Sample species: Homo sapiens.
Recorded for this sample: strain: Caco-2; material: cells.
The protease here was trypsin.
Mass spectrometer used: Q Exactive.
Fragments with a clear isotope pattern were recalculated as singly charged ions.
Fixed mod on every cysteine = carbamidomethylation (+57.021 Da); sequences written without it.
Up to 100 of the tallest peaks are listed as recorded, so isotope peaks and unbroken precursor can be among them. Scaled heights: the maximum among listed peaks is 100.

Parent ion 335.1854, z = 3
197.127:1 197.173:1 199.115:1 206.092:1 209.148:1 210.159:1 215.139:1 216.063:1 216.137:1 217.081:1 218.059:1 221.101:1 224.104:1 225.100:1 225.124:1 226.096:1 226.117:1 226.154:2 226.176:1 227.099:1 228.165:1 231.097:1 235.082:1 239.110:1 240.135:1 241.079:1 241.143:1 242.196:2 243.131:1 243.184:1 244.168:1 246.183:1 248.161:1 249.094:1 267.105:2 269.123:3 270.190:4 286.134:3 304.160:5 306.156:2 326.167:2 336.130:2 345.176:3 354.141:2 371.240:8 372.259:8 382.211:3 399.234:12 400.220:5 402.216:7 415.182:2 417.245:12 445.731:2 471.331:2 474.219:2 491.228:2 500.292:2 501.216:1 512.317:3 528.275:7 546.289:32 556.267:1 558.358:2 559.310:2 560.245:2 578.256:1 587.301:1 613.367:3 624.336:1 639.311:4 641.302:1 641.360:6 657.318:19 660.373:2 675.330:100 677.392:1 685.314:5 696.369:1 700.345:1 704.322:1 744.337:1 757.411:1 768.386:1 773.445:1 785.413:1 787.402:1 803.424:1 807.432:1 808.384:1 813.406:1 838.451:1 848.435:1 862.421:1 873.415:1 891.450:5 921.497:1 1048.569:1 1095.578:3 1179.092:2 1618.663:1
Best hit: LSKEEIER
ID confidence: 99%
Mods: none
Formula: C42H74N12O16
Error: -0.2 ppm
Share of listed intensity explained: 65%
Neutral mass: 1002.534 Da
Order taken from the database: E7-R8
Fragment annotation: 215.139 (int(EI-CO)), 225.124 (int(EI-H2O)), 243.131 (int(EI)), 304.160 (y2), 345.176 (int(SKE)), 399.234 (y3-H2O), 400.220 (y3-NH3), 402.216 (y6(2+)), 417.245 (y3), 445.731 (y7(2+)), 474.219 (int(SKEE)), 501.216 (int(EEIE)), 528.275 (y4-H2O), 546.289 (y4), 559.310 (a5), 587.301 (b5), 657.318 (y5-H2O), 675.330 (y5), 785.413 (y6-H2O), 803.424 (y6)